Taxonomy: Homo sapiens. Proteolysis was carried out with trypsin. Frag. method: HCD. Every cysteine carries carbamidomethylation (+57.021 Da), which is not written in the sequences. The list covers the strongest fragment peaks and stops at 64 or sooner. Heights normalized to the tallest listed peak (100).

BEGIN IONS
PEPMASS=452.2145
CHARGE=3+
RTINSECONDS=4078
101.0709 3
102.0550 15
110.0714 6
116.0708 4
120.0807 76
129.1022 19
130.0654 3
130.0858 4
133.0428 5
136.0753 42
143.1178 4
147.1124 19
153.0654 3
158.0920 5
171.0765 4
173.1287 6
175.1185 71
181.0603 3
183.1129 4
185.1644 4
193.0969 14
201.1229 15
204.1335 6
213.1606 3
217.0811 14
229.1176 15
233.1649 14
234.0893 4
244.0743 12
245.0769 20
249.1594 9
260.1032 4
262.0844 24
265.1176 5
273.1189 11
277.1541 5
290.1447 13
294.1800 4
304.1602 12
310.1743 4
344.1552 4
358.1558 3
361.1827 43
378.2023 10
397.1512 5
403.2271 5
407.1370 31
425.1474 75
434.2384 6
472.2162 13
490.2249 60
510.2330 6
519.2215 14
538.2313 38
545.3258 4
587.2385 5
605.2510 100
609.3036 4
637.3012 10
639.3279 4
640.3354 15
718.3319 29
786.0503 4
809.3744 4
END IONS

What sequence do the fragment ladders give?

The 3+ precursor ion, m/z 452.2145, has neutral mass 1353.622 Da.

y ladder from the C-terminus, baseline water + proton = 19.018:
y1 175.1185: +156.1007 = R
y2 290.1447: +115.0262 = D
y3 361.1827: +71.0380 = A
y4 490.2249: +129.0422 = E
y5 605.2510: +115.0261 = D
y6 718.3319: +113.0809 = L/I
Final y -> MH+: 636.30 = a gap that this step does not resolve

Reading from the N-terminal end, the b series starts at a proton (1.007):
b2 262.0844: +261.0771 = a gap, perhaps C(+57.02) + T, or M(+15.99) + N
b3 425.1474: +163.0630 = Y
b4 538.2313: +113.0839 = L/I
b5 637.3012: +99.0699 = V

The steps fix <261.0771>YLVLDEADR, where a mass stands for residues that they leave open. Mass does not tell L from I, so L stands for either.

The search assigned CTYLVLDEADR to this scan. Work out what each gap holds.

C(+57.02)T accounts for the 261.0771 gap (calc. 261.078).
Peptide mass: 1353.623 Da (calculated).

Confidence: 0.99
Labelled peaks:
mz,ion
102.0550,immonium E
133.0428,a1+
136.0753,immonium Y
158.0920,y1-NH3+
175.1185,y1+
185.1644,internal LV-CO
201.1229,internal LD-CO
213.1606,internal LV
217.0811,internal DE-CO
229.1176,internal LD
234.0893,a2+
244.0743,b2-H2O+
245.0769,internal DE
249.1594,internal YL-CO
262.0844,b2+
265.1176,internal TY
273.1189,y2-NH3+
277.1541,internal YL
290.1447,y2+
344.1552,y3-NH3+
361.1827,y3+
378.2023,internal TYL
397.1512,a3+
407.1370,b3-H2O+
425.1474,b3+
472.2162,y4-H2O+
490.2249,y4+
510.2330,a4+
538.2313,b4+
587.2385,y5-H2O+
605.2510,y5+
609.3036,a5+
637.3012,b5+
718.3319,y6+